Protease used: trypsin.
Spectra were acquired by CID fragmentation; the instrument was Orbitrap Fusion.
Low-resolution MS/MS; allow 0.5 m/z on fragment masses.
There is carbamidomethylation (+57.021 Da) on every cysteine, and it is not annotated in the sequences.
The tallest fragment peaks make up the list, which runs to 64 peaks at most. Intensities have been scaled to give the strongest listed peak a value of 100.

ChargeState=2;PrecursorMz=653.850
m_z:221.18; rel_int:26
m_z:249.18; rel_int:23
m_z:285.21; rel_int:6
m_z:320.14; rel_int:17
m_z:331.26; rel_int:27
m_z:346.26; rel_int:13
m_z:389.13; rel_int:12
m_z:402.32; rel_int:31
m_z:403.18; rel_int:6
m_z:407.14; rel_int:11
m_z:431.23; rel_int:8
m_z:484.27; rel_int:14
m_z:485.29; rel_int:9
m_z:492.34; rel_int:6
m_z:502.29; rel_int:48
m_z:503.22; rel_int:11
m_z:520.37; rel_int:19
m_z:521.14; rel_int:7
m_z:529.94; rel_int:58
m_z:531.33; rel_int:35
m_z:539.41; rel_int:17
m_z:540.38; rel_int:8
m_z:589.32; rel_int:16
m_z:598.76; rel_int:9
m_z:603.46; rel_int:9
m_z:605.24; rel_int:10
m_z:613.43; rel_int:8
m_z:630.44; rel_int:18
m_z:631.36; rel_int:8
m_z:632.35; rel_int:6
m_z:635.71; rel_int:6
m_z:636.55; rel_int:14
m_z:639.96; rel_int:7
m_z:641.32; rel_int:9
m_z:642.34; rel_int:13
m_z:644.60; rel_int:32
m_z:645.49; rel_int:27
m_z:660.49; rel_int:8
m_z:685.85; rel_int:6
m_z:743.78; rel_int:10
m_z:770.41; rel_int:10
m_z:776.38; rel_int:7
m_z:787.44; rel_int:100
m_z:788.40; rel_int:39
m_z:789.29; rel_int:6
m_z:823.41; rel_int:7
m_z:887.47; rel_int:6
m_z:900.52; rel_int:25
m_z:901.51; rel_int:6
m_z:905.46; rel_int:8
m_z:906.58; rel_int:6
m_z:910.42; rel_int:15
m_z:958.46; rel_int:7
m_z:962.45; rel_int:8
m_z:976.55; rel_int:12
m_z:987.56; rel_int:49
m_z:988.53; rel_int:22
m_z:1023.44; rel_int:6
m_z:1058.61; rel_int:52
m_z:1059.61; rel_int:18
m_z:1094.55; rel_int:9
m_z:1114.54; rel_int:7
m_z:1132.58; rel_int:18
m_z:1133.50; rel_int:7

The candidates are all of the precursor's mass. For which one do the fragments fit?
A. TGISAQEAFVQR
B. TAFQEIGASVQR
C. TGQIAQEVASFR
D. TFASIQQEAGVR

Best fit: D
Matching the b and y ions to the spectrum gives 4 for A, 6 for B, 2 for C and 17 for D.

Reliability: 99%
Assigned peaks: a2 = 221.18 | b2 = 249.18 | b3 = 320.14 | y3 = 331.26 | b4-H2O = 389.13 | y4 = 402.32 | y4 isotope = 403.18 | b4 = 407.14 | a5 = 492.34 | b5-H2O = 502.29 | b5-H2O isotope = 503.22 | b5 = 520.37 | y10²⁺ = 529.94 | y5 = 531.33 | y11²⁺ = 603.46 | b6-H2O = 630.44 | y6-NH3 = 642.34 | parent-H2O²⁺ = 644.60 | y7-NH3 = 770.41 | b7 = 776.38 | y7 = 787.44 | y7 isotope = 788.40 | b8-H2O = 887.47 | y8 = 900.52 | y8 isotope = 901.51 | b8 = 905.46 | b9-H2O = 958.46 | b9 = 976.55 | y9 = 987.56 | y9 isotope = 988.53 | y10 = 1058.61 | y10 isotope = 1059.61 | b11-H2O = 1114.54 | b11 = 1132.58 | b11 isotope = 1133.50